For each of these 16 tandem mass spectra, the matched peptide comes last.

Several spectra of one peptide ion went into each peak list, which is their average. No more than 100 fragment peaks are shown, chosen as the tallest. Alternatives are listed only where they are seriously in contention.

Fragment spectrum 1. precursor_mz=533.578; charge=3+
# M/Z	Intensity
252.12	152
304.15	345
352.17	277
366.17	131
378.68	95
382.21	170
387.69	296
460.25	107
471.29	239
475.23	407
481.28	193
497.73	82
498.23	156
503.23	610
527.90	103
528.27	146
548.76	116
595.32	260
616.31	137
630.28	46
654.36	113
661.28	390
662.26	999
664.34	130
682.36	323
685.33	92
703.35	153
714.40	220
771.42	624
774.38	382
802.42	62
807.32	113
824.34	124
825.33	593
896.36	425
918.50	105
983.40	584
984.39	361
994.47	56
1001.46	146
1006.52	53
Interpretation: HDLHISAYGEGN(+0.98)ER
Probability correct: 99%
Chemical formula: C67H99N21O25 | Share of listed intensity explained: 63% | Protein: Glutamine synthetase, chloroplastic (GLN2, P25462)
Marked peaks: y(2) at 304.15, y(6) at 662.26, y(7) at 825.33, y(8) at 896.36, y(9) at 983.40, b(3) at 366.17, b(4) at 503.23, b(4)^2 at 252.12, b(5) at 616.31, b(6) at 703.35, b(6)^2 at 352.17, b(7) at 774.38, b(7)^2 at 387.69, b(9) at 994.47, b(9)^2 at 497.73, y(7)-H2O at 807.32, b(6)-H2O at 685.33, b(7)-H2O^2 at 378.68, a(4) at 475.23, p-NH3^3 at 527.90, y(9) iso1 at 984.39

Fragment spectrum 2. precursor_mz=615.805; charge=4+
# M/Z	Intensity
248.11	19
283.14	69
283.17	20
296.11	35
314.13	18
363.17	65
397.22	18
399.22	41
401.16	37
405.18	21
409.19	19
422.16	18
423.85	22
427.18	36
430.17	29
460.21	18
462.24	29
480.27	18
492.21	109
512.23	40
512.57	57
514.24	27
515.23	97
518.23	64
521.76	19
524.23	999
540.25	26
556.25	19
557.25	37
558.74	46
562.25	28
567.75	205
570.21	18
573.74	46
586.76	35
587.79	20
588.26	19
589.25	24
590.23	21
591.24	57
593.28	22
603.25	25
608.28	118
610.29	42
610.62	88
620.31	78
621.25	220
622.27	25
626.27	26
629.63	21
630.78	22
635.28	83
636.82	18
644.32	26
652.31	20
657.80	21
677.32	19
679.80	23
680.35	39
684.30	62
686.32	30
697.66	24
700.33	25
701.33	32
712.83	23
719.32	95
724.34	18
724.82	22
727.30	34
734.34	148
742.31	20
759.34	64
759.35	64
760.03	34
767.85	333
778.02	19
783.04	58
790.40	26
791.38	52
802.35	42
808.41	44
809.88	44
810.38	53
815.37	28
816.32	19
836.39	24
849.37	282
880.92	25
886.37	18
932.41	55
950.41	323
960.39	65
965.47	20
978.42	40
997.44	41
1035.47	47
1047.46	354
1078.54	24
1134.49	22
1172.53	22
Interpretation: IANAHHFISSLPHGYDTHVGMR
Probability correct: 90%
Chemical formula: C109H162N34O30S | Share of listed intensity explained: 12%
Marked peaks: y(3) at 363.17, y(4) at 462.24, y(6) at 700.33, y(7) at 815.37, y(8) at 978.42, y(9) at 1035.47, y(9)^2 at 518.23, y(10) at 1172.53, y(10)^2 at 586.76, y(11)^2 at 635.28, y(11)^3 at 423.85, y(18)^3 at 697.66, y(20)^3 at 759.35, y(21)^3 at 783.04, b(6) at 644.32, b(7) at 791.38, b(10) at 1078.54, b(16)^2 at 880.92, y(11)-H2O^2 at 626.27, b(11)-NH3^2 at 587.79

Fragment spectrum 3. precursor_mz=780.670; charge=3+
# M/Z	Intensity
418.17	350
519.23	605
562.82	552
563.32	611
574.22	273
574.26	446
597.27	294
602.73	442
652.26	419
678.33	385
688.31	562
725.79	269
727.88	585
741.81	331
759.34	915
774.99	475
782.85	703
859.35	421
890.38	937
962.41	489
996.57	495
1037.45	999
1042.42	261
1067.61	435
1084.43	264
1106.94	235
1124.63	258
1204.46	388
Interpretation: KEC(+57.02)PNTEC(+57.02)GAGVFMANHFDR
Probability correct: 90%
Chemical formula: C97H146N30O32S3 | Share of listed intensity explained: 58% | Protein: Ubiquitin-ribosomal protein eS31 fusion protein (UBF9, P27923)
Marked peaks: y(4) at 574.26, y(5) at 688.31, y(6) at 759.34, y(7) at 890.38, y(8) at 1037.45, y(8)^2 at 519.23, y(10)^2 at 597.27, b(3) at 418.17, b(7) at 859.35, b(10)^2 at 574.22, b(11) at 1204.46, b(11)^2 at 602.73, b(12)^2 at 652.26, b(13)^2 at 725.79, p-NH3^3 at 774.99

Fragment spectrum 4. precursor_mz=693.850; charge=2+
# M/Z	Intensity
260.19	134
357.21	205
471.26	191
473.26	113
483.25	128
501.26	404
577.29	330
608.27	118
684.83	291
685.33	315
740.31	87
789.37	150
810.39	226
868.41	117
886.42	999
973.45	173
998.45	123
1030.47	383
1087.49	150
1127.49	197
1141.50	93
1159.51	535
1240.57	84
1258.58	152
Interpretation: KVEGSPPDGMELK
Probability correct: 99%
Chemical formula: C59H99N15O21S | Share of listed intensity explained: 90%
Marked peaks: y(2) at 260.19, y(5) at 577.29, y(7) at 789.37, y(8) at 886.42, y(9) at 973.45, y(10) at 1030.47, y(11) at 1159.51, y(12) at 1258.58, b(3) at 357.21, b(5) at 501.26, b(8) at 810.39, b(10) at 998.45, b(11) at 1127.49, b(12) at 1240.57, y(8)-H2O at 868.41, y(11)-H2O at 1141.50, b(5)-H2O at 483.25, a(5) at 473.26, p-H2O^2 at 684.83, p-NH3^2 at 685.33

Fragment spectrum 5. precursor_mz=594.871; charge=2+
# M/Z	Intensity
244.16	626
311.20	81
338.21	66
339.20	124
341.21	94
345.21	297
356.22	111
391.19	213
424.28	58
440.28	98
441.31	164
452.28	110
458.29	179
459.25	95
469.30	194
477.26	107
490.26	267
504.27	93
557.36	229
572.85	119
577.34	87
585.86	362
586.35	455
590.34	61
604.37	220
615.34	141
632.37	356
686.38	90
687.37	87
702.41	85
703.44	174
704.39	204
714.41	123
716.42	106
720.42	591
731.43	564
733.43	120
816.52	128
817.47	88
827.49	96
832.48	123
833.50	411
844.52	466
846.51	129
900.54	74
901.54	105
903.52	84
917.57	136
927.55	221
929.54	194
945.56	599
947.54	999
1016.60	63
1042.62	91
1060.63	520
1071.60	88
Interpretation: KLNLYVLTPK
Probability correct: 99%
Chemical formula: C57H97N13O14 | Share of listed intensity explained: 84% | Protein: ATP synthase epsilon chain, chloroplastic (atpE, P00835)
Marked peaks: y(2) at 244.16, y(3) at 345.21, y(4) at 458.29, y(5) at 557.36, y(6) at 720.42, y(7) at 833.50, y(8) at 947.54, y(9) at 1060.63, b(3) at 356.22, b(4) at 469.30, b(5) at 632.37, b(6) at 731.43, b(7) at 844.52, b(8) at 945.56, b(9) at 1042.62, y(4)-H2O at 440.28, y(6)-H2O at 702.41, y(8)-H2O at 929.54, b(3)-H2O at 338.21, b(3)-NH3 at 339.20, b(4)-NH3 at 452.28, b(5)-NH3 at 615.34, b(6)-NH3 at 714.41, b(7)-NH3 at 827.49, b(8)-H2O at 927.55, a(4) at 441.31, a(5) at 604.37, a(6) at 703.44, a(7) at 816.52, a(8) at 917.57, p-H2O^2 at 585.86, p-NH3^2 at 586.35, internal-LNL at 341.21, internal-NLY at 391.19, internal-YVLT at 477.26, internal-NLYV at 490.26, internal-LNLY at 504.27

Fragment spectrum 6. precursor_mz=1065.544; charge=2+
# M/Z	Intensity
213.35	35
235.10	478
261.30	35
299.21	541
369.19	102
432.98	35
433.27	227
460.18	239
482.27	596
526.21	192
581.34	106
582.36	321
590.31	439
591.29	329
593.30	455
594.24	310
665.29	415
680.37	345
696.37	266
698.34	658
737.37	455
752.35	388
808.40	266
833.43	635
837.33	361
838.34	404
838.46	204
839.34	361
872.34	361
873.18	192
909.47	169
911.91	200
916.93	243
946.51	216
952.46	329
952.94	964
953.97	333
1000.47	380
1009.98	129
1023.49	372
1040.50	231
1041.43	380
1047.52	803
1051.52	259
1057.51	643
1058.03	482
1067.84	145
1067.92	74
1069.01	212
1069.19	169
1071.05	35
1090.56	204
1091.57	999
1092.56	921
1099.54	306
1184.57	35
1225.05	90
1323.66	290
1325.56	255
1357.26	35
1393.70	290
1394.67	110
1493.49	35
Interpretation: ILAYEFATMGSLHDVLHGR
Probability correct: 99%
Chemical formula: C96H148N26O27S | Share of listed intensity explained: 25%
Marked peaks: y(3) at 369.19, y(4) at 482.27, y(5) at 581.34, y(6) at 696.37, y(7) at 833.43, y(8) at 946.51, y(10) at 1090.56, y(13) at 1393.70, y(16)^2 at 916.93, y(17)^2 at 952.46, b(5) at 590.31, b(6) at 737.37, b(7) at 808.40, b(8) at 909.47, b(9) at 1040.50, b(11) at 1184.57, y(18)-NH3^2 at 1000.47

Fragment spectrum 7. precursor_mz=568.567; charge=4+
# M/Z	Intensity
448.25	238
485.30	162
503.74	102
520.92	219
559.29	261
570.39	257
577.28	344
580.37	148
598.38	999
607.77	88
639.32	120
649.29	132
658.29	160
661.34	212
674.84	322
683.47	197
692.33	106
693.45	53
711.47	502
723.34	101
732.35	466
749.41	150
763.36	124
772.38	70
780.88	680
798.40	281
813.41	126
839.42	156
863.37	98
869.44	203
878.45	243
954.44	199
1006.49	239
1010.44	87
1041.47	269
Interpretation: KLVSGLIPDAGTIHAHGQETVK
Probability correct: 90%
Chemical formula: C100H167N29O31 | Share of listed intensity explained: 65%
Marked peaks: y(6) at 661.34, y(7) at 798.40, y(8) at 869.44, y(9) at 1006.49, y(9)^2 at 503.74, y(12)^2 at 639.32, y(13)^2 at 674.84, y(14)^2 at 732.35, y(15)^2 at 780.88, y(15)^3 at 520.92, b(5) at 485.30, b(6) at 598.38, b(7) at 711.47, y(14)-H2O^2 at 723.34, b(6)-H2O at 580.37, b(7)-H2O at 693.45, a(6) at 570.39, a(7) at 683.47

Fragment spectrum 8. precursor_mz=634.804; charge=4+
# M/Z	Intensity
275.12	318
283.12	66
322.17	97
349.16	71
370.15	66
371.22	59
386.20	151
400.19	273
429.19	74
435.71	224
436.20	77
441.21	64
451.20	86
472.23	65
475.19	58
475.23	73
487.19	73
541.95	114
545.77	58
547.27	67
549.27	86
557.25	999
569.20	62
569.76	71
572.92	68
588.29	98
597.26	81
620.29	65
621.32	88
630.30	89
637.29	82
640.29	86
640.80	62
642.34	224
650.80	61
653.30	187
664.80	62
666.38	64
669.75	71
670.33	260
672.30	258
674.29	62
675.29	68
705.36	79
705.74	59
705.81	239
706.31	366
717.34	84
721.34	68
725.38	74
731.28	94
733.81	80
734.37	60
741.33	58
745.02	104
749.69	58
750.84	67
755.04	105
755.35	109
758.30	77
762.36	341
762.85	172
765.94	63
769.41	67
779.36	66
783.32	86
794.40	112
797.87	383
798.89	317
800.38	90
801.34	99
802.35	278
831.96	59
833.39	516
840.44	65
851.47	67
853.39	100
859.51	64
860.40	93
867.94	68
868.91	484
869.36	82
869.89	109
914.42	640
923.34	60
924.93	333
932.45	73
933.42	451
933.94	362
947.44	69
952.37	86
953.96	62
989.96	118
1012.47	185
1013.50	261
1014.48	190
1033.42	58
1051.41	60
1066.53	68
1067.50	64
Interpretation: HHPGQ(+0.98)IEAAAIMEHVLEGSSYMK
Probability correct: 99%
Chemical formula: C110H170N30O35S2 | Share of listed intensity explained: 48%
Marked peaks: y(3) at 441.21, y(6) at 672.30, y(7) at 801.34, y(8) at 914.42, y(11)^2 at 640.29, y(12)^2 at 705.81, y(14)^2 at 797.87, y(15)^2 at 833.39, y(16)^2 at 868.91, y(17)^2 at 933.42, y(18)^2 at 989.96, b(2) at 275.12, b(4) at 429.19, b(7) at 800.38, b(8)^2 at 436.20, b(10) at 1013.50, b(14)^2 at 762.36, b(19)^3 at 670.33, y(5)-H2O at 597.26, y(16)-NH3^2 at 860.40, y(17)-NH3^2 at 924.93, b(6)-H2O at 653.30, b(7)-NH3 at 783.32, b(8)-H2O at 853.39, b(12)-H2O^2 at 620.29, p-H2O^4 at 630.30, y(11)^2 iso1 at 640.80, y(12)^2 iso1 at 706.31, b(14)^2 iso1 at 762.85, y(17)^2 iso1 at 933.94

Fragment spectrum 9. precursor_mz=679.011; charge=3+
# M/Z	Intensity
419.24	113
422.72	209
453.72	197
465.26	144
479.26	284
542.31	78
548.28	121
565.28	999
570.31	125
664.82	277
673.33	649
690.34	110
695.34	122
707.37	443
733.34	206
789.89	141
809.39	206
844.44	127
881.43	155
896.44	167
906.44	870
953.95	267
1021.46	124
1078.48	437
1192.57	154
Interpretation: KDNVLHHLGDPNFEMIR
Probability correct: 99%
Chemical formula: C89H139N27O26S | Share of listed intensity explained: 93%
Marked peaks: y(3) at 419.24, y(4) at 548.28, y(5) at 695.34, y(6) at 809.39, y(7) at 906.44, y(7)^2 at 453.72, y(8) at 1021.46, y(9) at 1078.48, y(11)^2 at 664.82, y(12)^2 at 733.34, y(13)^2 at 789.89, y(15)^2 at 896.44, y(16)^2 at 953.95, b(5) at 570.31, b(6) at 707.37, b(7) at 844.44, b(7)^2 at 422.72, b(8)^2 at 479.26, b(10)^2 at 565.28, b(6)-NH3 at 690.34, a(5) at 542.31, p-NH3^3 at 673.33

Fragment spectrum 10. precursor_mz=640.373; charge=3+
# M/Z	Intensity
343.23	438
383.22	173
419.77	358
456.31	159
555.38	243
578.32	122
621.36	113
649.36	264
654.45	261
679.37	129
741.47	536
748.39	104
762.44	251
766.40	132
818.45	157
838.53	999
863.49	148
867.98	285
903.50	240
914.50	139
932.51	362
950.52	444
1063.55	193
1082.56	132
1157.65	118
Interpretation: LAVIDHITSMPSVVIPVK
Probability correct: 99%
Chemical formula: C88H151N21O24S | Share of listed intensity explained: 88%
Marked peaks: y(3) at 343.23, y(4) at 456.31, y(5) at 555.38, y(6) at 654.45, y(7) at 741.47, y(8) at 838.53, y(8)^2 at 419.77, y(11) at 1157.65, y(15)^2 at 818.45, y(16)^2 at 867.98, y(17)^2 at 903.50, b(6) at 649.36, b(7) at 762.44, b(8) at 863.49, b(9) at 950.52, b(9)-H2O at 932.51, b(10)-H2O at 1063.55, a(6) at 621.36, internal-PSVV at 383.22

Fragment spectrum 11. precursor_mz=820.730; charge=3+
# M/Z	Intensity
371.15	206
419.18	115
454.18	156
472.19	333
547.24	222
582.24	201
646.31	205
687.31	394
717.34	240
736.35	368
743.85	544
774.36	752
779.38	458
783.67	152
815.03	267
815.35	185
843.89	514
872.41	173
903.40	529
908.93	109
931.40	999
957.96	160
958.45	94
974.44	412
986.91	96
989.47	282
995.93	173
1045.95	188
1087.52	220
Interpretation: KHHEVQTEPSAELAEGAVQEDR
Probability correct: 90%
Chemical formula: C102H162N32O39 | Share of listed intensity explained: 69%
Marked peaks: y(3) at 419.18, y(4) at 547.24, y(5) at 646.31, y(6) at 717.34, y(7) at 774.36, y(8) at 903.40, y(9) at 974.44, y(10) at 1087.52, y(14)^2 at 736.35, b(8) at 989.47, b(12)^2 at 687.31, b(13)^2 at 743.85, b(14)^2 at 779.38, b(15)^2 at 843.89, b(16)^2 at 872.41, p-NH3^3 at 815.03, internal-VQED at 472.19

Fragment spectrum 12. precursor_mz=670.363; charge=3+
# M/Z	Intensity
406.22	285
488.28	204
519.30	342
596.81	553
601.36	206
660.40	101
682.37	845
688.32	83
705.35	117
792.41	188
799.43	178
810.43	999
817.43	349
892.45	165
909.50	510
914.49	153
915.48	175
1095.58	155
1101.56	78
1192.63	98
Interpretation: ILGFGLSEPWVQYLSATK
Probability correct: 99%
Chemical formula: C96H145N21O26 | Share of listed intensity explained: 93%
Marked peaks: y(4) at 406.22, y(5) at 519.30, y(6) at 682.37, y(7) at 810.43, y(8) at 909.50, y(9) at 1095.58, y(10) at 1192.63, y(10)^2 at 596.81, b(5) at 488.28, b(6) at 601.36, b(8) at 817.43, b(9) at 914.49, y(7)-H2O at 792.41, y(8)-NH3 at 892.45, b(8)-H2O at 799.43, b(9) iso1 at 915.48

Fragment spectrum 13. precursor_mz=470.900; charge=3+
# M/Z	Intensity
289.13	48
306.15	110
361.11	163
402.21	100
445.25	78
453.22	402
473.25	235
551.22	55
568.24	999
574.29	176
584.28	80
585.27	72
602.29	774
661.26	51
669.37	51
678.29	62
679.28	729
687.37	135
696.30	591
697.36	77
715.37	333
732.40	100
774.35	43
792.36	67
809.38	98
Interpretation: KLC(+57.02)AELQDFMR
Probability correct: 99%
Chemical formula: C60H99N17O18S2 | Share of listed intensity explained: 94%
Marked peaks: y(2) at 306.15, y(3) at 453.22, y(4) at 568.24, y(5) at 696.30, y(6) at 809.38, b(3) at 402.21, b(4) at 473.25, b(5) at 602.29, b(6) at 715.37, y(2)-NH3 at 289.13, y(4)-NH3 at 551.22, y(5)-H2O at 678.29, y(5)-NH3 at 679.28, y(6)-NH3 at 792.36, b(5)-H2O at 584.28, b(6)-H2O at 697.36, a(4) at 445.25, a(5) at 574.29, a(6) at 687.37, internal-C(+57.02)AE at 361.11

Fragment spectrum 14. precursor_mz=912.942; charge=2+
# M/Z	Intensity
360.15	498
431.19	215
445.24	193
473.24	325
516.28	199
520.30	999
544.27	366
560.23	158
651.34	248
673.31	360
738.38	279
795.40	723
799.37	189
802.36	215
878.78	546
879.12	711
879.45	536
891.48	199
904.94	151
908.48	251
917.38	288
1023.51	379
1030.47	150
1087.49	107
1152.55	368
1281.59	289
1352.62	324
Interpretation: LDMLAEEDLGSMPYLK
Probability correct: 99%
Chemical formula: C80H129N17O27S2 | Share of listed intensity explained: 73% | Protein: Indolin-2-one monooxygenase (CYP71C2, Q43255)
Marked peaks: y(4) at 520.30, y(5) at 651.34, y(6) at 738.38, y(7) at 795.40, y(8) at 908.48, y(9) at 1023.51, y(10) at 1152.55, y(11) at 1281.59, y(12) at 1352.62, b(3) at 360.15, b(4) at 473.24, b(5) at 544.27, b(6) at 673.31, b(7) at 802.36, b(8) at 917.38, b(9) at 1030.47, b(10) at 1087.49, a(4) at 445.24, a(5) at 516.28, internal-DMLA at 431.19

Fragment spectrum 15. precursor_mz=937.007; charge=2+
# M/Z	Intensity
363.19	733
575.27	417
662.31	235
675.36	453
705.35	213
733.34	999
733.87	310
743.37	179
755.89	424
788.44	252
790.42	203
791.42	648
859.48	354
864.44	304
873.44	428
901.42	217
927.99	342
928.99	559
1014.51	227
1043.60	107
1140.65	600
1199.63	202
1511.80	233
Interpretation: KYAPDSAPALAINATIEK
Probability correct: 99%
Chemical formula: C84H137N21O27 | Share of listed intensity explained: 86%
Marked peaks: y(6) at 675.36, y(7) at 788.44, y(8) at 859.48, y(10) at 1043.60, y(11) at 1140.65, y(15)^2 at 755.89, y(16)^2 at 791.42, b(3) at 363.19, b(5) at 575.27, b(6) at 662.31, b(7) at 733.34, b(9) at 901.42, b(10) at 1014.51, y(17)-NH3^2 at 864.44, b(15)-H2O^2 at 733.87, b(16)-H2O^2 at 790.42, a(7) at 705.35, a(9) at 873.44, p-H2O^2 at 927.99

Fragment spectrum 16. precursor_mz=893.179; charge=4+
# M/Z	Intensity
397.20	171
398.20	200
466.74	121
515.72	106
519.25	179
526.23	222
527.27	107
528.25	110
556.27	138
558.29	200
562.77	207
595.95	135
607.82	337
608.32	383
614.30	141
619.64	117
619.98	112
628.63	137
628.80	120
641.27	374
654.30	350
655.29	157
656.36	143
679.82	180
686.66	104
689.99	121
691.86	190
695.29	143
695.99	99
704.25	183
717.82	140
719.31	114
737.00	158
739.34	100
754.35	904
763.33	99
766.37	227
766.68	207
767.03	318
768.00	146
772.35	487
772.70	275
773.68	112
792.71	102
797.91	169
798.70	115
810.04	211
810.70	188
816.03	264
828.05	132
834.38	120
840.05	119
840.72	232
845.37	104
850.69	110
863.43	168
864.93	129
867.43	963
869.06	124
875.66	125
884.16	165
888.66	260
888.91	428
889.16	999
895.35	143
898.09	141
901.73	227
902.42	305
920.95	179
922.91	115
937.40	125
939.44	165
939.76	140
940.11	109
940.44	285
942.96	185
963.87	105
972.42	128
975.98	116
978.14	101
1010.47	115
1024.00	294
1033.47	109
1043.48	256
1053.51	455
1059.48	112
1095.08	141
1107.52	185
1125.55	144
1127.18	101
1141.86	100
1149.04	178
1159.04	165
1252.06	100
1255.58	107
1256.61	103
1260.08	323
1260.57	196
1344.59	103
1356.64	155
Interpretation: IHDLIGIHTDVPAPDMGTN(+0.98)SQTMAWILDEYSK
Probability correct: 90%
Alternative assignments: IHDLIGIHTDVPAPDMGTNSQ(+0.98)TMAWILDEYSK 10%
Too few site-determining ions to place the modification firmly.
Chemical formula: C157H241N39O52S2 | Share of listed intensity explained: 46% | Protein: Glutamate dehydrogenase (GDH1, Q43260)
Marked peaks for the first candidate: y(3) at 397.20, y(4) at 526.23, y(5) at 641.27, y(6) at 754.35, y(7) at 867.43, y(8) at 1053.51, y(8)^2 at 527.27, y(9)^2 at 562.77, y(10) at 1255.58, y(11) at 1356.64, y(16)^2 at 922.91, b(10)^2 at 558.29, b(11)^2 at 607.82, b(12)^2 at 656.36, b(13)^2 at 691.86, b(15)^2 at 797.91, b(16)^2 at 863.43, b(18)^3 at 628.63, b(20)^2 at 1043.48, b(20)^3 at 695.99, b(21)^2 at 1107.52, b(22)^3 at 772.35, b(23)^3 at 816.03, b(25)^3 at 901.73, b(26)^3 at 939.44, b(31)^3 at 1141.86, b(22)-H2O^2 at 1149.04, p-H2O^4 at 888.66, p-NH3^4 at 888.91, b(11)^2 iso1 at 608.32, p-NH3^4 iso1 at 889.16

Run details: This sample is of Zea mays origin. Peptides were fragmented with CID.